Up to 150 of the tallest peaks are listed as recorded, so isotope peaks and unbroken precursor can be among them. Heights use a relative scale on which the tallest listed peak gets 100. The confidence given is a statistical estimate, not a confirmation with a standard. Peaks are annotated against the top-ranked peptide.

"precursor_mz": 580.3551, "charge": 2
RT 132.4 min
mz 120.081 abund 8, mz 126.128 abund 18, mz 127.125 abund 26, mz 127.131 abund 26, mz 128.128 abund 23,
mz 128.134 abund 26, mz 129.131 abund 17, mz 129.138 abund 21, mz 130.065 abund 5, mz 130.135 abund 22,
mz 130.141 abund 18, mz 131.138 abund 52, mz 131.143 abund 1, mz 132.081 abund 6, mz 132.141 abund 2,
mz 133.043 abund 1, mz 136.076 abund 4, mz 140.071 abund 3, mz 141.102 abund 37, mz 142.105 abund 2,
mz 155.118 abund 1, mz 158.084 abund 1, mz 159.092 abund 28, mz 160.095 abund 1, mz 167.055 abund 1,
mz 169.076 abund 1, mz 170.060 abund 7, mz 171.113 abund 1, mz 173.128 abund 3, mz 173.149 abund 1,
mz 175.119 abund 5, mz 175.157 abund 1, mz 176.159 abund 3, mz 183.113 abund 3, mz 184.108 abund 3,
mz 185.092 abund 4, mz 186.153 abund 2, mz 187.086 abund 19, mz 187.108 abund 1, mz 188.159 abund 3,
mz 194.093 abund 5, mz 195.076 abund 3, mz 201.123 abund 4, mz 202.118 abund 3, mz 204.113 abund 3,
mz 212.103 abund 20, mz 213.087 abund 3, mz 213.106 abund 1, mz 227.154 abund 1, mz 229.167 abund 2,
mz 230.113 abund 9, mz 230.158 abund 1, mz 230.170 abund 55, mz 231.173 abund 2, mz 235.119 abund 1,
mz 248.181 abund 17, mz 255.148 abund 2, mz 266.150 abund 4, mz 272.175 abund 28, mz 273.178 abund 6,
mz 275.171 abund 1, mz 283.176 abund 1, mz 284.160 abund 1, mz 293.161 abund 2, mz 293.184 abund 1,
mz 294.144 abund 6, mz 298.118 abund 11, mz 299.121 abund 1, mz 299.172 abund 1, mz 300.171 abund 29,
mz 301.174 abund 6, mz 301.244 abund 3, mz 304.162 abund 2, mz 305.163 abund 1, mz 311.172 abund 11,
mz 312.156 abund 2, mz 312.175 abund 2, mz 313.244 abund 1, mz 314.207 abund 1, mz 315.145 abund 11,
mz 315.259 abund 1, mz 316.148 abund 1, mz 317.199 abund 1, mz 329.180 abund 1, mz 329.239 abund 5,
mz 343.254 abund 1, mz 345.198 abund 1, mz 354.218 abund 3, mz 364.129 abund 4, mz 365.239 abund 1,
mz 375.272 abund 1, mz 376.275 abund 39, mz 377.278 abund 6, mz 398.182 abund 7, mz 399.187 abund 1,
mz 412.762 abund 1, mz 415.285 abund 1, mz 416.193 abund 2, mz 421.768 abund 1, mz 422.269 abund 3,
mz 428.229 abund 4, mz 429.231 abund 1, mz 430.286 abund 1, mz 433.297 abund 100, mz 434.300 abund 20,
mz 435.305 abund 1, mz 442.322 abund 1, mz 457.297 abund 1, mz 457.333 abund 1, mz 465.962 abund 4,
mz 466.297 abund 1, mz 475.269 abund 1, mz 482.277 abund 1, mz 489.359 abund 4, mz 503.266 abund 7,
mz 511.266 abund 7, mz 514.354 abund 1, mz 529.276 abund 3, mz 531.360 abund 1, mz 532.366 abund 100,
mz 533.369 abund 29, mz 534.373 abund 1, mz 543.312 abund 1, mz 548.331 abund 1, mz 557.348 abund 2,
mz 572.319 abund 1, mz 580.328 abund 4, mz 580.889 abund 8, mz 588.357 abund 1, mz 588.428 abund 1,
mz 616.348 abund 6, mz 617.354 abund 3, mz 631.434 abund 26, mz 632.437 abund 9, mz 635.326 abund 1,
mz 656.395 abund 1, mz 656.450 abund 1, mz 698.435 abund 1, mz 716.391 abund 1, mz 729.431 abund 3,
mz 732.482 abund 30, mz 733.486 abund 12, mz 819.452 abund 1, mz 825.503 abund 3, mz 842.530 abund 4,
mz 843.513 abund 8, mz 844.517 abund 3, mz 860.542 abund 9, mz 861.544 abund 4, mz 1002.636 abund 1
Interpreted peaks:
y1 +K[+229.1629] 376.275
y2 +G 433.297
y3 +V 532.366
y4 +V 631.434
y5 +T 732.482
y6 +Q 860.542
b2 +LW 300.171
b3 +Q 428.229
b4 +T 529.276
y2-H2O 415.285
y3-H2O 514.354
y6-H2O 842.530
y6-NH3 843.513
y6-H2O++ 421.768
b4-H2O 511.266
a2 272.175
int. TV-CO 173.128
int. TV-H2O 183.113
int. TV 201.123
int. QT-CO 202.118
int. QT-H2O 212.103
int. QT 230.113
int. QTV-H2O 311.172
int. WQ 315.145
int. QTV 329.180
int. WQT-H2O 398.182
int. WQT 416.193
imm(W) 159.092
intact tag 230.170
reporter ion 126.128
reporter ion 127.125
reporter ion 127.131
reporter ion 128.128
reporter ion 128.134
reporter ion 129.131
reporter ion 129.138
reporter ion 130.135
reporter ion 130.141
reporter ion 131.138
reporter ion 131.143
reporter ion M+1 132.141
imm(W) M+1 160.095
int. QT-H2O M+1 213.106
intact tag M+1 231.173
a2 M+1 273.178
b2 M+1 301.174
int. QTV-H2O M+1 312.175
int. WQ M+1 316.148
y1 M+1 377.278
int. WQT-H2O M+1 399.187
b3 M+1 429.231
y2 M+1 434.300
y2 M+2 435.305
y3 M+1 533.369
y3 M+2 534.373
y4 M+1 632.437
y5 M+1 733.486
y6-NH3 M+1 844.517
y6 M+1 861.544
First choice: LWQTVVGK[+229.1629] (0.98)
Modified residues: a TMT 6/10/11-plex tag on K8 | Chemical formula: C52[13C]4H91N12[15N]O13 | Theoretical neutral mass: 1158.6964 Da | Error: -0.6 ppm | Intensity explained: 76% | Backbone bonds with an ion: 6 of 7 | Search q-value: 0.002 | Protein: Serine-threonine kinase receptor-associated protein (STRAP, Q9Y3F4) | Position in protein: 291-298 | Species: Homo sapiens | Measured neutral mass: 1158.696 Da | Order not shown by the fragments: L1-W2

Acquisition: The sample was taken from Homo sapiens. Sample details: material: lung tissue; clinical group: never-smoker lung adenocarcinoma without EGFR or ALK alteration; extract: tryptic peptides, high-pH reversed-phase fraction, global proteome; fraction: 17. For digestion, trypsin was used. Fragmentation was carried out by HCD, with Q Exactive as the instrument.